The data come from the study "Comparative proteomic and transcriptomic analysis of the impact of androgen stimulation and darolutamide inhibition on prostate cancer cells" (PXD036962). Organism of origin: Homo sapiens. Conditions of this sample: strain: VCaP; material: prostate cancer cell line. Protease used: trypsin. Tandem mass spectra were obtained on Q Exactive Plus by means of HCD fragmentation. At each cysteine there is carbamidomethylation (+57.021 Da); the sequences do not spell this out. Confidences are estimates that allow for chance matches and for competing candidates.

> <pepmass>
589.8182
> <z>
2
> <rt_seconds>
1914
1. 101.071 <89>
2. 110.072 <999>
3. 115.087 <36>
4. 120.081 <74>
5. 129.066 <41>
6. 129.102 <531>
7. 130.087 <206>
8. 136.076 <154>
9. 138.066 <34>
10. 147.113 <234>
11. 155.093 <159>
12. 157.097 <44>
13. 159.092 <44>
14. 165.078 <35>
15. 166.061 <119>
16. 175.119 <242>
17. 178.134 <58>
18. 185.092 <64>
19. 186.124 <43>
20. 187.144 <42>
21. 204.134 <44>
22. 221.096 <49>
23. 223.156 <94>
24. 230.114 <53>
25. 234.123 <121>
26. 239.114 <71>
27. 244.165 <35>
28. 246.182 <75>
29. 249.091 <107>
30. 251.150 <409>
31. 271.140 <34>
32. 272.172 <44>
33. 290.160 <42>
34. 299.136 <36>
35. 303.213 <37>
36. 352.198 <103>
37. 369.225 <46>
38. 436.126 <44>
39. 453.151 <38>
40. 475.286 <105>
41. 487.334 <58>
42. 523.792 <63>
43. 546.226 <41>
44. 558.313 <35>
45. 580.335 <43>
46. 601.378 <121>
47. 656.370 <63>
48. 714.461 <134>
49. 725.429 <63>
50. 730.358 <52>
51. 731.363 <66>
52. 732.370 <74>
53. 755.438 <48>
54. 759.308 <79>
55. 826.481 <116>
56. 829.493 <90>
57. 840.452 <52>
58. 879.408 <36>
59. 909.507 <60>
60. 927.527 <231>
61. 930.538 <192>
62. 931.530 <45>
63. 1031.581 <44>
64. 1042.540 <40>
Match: M[Oxidation]TTDINALKR
Assignment confidence: firm, 99%
Lower-ranked matches: -
Modifications: oxidation on M1
Monoisotopic mass: 1177.6125 Da
Precursor error: +7.9 ppm
Backbone bonds with an ion: 8 of 9
Protein: TBC1 domain family member 30 (TBC1D30, Q9Y2I9)
Species: Homo sapiens
Peak annotations:
  175.12 y(1)
  185.09 b(2)-CH4SO
  221.10 a(2)
  249.09 b(2)
  303.21 y(2)
  487.33 y(4)
  601.38 y(5)
  714.46 y(6)
  829.49 y(7)
  930.54 y(8)
  1031.58 y(9)